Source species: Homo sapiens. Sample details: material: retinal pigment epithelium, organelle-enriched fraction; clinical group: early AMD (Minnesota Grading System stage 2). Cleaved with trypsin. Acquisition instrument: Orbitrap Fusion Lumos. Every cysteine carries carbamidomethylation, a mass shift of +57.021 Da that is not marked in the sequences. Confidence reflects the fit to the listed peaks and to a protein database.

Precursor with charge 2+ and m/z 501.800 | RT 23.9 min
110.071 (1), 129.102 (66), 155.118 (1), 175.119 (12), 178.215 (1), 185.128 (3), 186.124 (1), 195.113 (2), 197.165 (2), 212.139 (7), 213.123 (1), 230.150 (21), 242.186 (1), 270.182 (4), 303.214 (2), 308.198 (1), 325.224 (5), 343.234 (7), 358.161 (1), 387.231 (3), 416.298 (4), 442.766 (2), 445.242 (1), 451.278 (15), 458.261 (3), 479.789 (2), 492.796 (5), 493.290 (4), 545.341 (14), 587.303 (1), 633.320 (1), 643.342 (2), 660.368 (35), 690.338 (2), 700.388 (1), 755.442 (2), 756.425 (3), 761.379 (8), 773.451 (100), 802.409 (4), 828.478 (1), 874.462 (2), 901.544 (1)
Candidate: TKLDELKR - 99%
Mods: none; Chemical formula: C43H79N13O14; Explained intensity: 71%; Bonds covered: 7 of 7; Neutral mass: 1001.585 Da; Order taken from the database: none
Identified fragments: y(1) at 175.119 | b(2)-H2O at 212.139 | b(2)-NH3 at 213.123 | b(2) at 230.150 | KL internal at 242.186 | y(2) at 303.214 | b(3)-H2O at 325.224 | b(3) at 343.234 | LDE internal at 358.161 | y(6)^2 at 387.231 | y(3) at 416.298 | y(7)-NH3^2 at 442.766 | y(7)^2 at 451.278 | b(4) at 458.261 | prec-H2O^2 at 492.796 | prec-NH3^2 at 493.290 | y(4) at 545.341 | b(5) at 587.303 | y(5)-NH3 at 643.342 | y(5) at 660.368 | b(6) at 700.388 | y(6)-H2O at 755.442 | y(6)-NH3 at 756.425 | y(6) at 773.451 | b(7) at 828.478 | y(7) at 901.544